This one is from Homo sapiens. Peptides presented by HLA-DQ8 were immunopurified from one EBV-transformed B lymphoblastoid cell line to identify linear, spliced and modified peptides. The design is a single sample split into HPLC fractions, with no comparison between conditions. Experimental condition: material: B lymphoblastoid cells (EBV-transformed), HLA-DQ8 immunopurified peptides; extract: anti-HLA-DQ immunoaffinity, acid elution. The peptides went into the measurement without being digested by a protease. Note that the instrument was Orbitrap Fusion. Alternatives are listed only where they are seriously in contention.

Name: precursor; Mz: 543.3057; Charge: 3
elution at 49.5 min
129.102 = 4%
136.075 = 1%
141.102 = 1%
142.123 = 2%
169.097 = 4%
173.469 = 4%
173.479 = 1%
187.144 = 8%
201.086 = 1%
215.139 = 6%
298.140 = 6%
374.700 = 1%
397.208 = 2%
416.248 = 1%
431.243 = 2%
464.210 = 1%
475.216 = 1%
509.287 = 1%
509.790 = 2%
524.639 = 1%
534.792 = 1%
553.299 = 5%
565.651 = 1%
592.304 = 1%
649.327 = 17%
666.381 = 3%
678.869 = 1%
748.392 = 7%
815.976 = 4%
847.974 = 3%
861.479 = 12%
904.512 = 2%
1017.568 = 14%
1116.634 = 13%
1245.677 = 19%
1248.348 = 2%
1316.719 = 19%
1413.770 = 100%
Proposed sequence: ITPAEVGVLVGKDRSS (confident, 99%)
PTMs: none
Molecular formula: C70H122N20O24
Theoretical neutral mass: 1626.8941 Da
Error: +0.7 ppm
Explained intensity: 87%
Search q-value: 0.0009
Protein: Profilin-1 (PFN1, P07737)
Protein positions: 43-58
Taxon: Homo sapiens
Precursor neutral mass: 1626.895 Da
Residues the ladder does not order: I1-T2, G7-V8, D13-S16
Assignments: int(PA-CO) at 141.102 | int(PA) at 169.097 | a2 at 187.144 | int(AE) at 201.086 | b2 at 215.139 | int(PAE) at 298.140 | y7(2+) at 374.700 | int(PAEV) at 397.208 | y8(2+) at 431.243 | y4 at 464.210 | y10(2+) at 509.287 | int(PAEVGV) at 553.299 | y5 at 592.304 | y6 at 649.327 | y7 at 748.392 | y8 at 861.479 | y10 at 1017.568 | y11 at 1116.634 | y12 at 1245.677 | y13 at 1316.719 | y14 at 1413.770